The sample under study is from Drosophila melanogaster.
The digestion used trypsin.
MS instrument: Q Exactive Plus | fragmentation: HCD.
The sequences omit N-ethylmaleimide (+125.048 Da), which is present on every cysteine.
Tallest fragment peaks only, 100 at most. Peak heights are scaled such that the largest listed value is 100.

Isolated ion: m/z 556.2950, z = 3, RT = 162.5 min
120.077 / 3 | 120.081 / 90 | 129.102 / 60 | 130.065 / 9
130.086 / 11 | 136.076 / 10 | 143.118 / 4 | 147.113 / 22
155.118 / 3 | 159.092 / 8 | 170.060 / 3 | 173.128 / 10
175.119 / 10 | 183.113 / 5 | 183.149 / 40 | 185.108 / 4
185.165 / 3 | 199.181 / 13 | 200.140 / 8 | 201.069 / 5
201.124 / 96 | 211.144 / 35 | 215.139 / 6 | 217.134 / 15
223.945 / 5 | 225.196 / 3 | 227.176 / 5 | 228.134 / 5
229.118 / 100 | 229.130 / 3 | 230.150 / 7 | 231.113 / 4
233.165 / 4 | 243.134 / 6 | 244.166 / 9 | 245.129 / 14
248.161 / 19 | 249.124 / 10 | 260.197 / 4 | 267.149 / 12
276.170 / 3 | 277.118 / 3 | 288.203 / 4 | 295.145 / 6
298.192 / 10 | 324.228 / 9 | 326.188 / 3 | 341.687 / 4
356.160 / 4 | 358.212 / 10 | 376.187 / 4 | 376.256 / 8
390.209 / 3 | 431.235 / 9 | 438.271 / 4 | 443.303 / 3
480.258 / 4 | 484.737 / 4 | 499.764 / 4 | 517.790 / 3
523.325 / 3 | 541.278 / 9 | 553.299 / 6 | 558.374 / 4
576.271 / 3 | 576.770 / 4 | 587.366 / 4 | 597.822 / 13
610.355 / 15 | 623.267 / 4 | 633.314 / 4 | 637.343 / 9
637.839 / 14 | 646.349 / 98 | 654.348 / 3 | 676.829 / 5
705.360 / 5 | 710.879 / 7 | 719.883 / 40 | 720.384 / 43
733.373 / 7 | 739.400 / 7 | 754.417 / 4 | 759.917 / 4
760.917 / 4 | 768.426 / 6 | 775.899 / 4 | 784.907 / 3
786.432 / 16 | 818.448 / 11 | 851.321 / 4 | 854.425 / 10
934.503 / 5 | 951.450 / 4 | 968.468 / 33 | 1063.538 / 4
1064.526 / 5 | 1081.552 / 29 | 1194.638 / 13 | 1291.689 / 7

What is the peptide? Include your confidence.
VEFPLLNDESFKTK
P(correct): 99%
Other candidates: none close

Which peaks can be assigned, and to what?
- 147.11: y1
- 248.16: y2
- 376.26: y3
- 523.33: y4
- 610.36: y5
- 739.40: y6
- 854.43: y7
- 968.47: y8
- 484.74: y8²⁺
- 1081.55: y9
- 541.28: y9²⁺
- 1194.64: y10
- 597.82: y10²⁺
- 1291.69: y11
- 646.35: y11²⁺
- 431.24: y11³⁺
- 719.88: y12²⁺
- 480.26: y12³⁺
- 229.12: b2
- 376.19: b3
- 129.10: y1-H2O
- 130.09: y1-NH3
- 230.15: y2-H2O
- 951.45: y8-NH3
- 1063.54: y9-H2O
- 1064.53: y9-NH3
- 637.34: y11-H2O²⁺
- 637.84: y11-NH3²⁺
- 710.88: y12-H2O²⁺
- 201.12: a2
- 183.15: int. PL-CO
- 199.18: int. LL-CO
- 200.14: int. LN-CO
- 211.14: int. PL
- 217.13: int. FP-CO
- 227.18: int. LL
- 228.13: int. LN
- 245.13: int. FP
- 249.12: int. EF-CO
- 276.17: int. FK
- 277.12: int. EF
- 324.23: int. PLL
- 358.21: int. FPL
- 438.27: int. PLLN
- 553.30: int. PLLND
- 120.08: imm F
- 720.38: y12²⁺ isotope